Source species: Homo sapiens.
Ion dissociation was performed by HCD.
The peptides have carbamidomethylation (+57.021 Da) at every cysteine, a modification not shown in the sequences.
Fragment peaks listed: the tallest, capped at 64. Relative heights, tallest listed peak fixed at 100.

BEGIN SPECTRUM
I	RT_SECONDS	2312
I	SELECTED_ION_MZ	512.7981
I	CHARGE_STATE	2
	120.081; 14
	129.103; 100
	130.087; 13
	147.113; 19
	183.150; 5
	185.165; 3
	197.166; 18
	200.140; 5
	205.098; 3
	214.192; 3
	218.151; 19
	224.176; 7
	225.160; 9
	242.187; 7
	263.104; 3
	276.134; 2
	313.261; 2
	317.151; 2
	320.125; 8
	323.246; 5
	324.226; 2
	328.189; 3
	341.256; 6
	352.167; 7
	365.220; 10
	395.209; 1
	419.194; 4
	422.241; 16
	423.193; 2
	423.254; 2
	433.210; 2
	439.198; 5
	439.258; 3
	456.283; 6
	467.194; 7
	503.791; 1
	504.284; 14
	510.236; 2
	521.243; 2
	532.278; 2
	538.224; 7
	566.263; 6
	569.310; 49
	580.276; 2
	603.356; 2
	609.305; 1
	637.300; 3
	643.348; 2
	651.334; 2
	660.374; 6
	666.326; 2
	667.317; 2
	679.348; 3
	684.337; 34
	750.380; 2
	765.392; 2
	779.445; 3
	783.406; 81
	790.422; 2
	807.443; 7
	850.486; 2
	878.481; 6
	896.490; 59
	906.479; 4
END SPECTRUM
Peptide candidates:
1. KLVDFGFAK - 99%
PTMs: none
Elemental formula: C50H77N11O12
Theoretical neutral mass: 1023.5753 Da
Mass error: +6.2 ppm
Residues whose order the peaks leave open: none
Interpreted peaks:
- 120.081: imm. F
- 129.103: y(1)-H2O
- 130.087: y(1)-NH3
- 147.113: y(1)
- 200.140: y(2)-H2O
- 205.098: int FG
- 214.192: a(2)
- 218.151: y(2)
- 224.176: b(2)-H2O
- 225.160: b(2)-NH3
- 242.187: b(2)
- 263.104: int DF
- 276.134: int GFA
- 313.261: a(3)
- 320.125: int DFG
- 323.246: b(3)-H2O
- 324.226: b(3)-NH3
- 328.189: int LVD
- 341.256: b(3)
- 352.167: int FGF
- 365.220: y(3)
- 419.194: int VDFG
- 422.241: y(4)
- 439.258: b(4)-NH3
- 456.283: b(4)
- 467.194: int DFGF
- 503.791: precursor-H2O^2+
- 504.284: precursor-NH3^2+
- 569.310: y(5)
- 603.356: b(5)
- 643.348: b(6)-NH3
- 660.374: b(6)
- 666.326: y(6)-H2O
- 667.317: y(6)-NH3
- 684.337: y(6)
- 765.392: y(7)-H2O
- 779.445: a(7)
- 783.406: y(7)
- 790.422: b(7)-NH3
- 807.443: b(7)
- 850.486: a(8)
- 878.481: b(8)
- 896.490: y(8)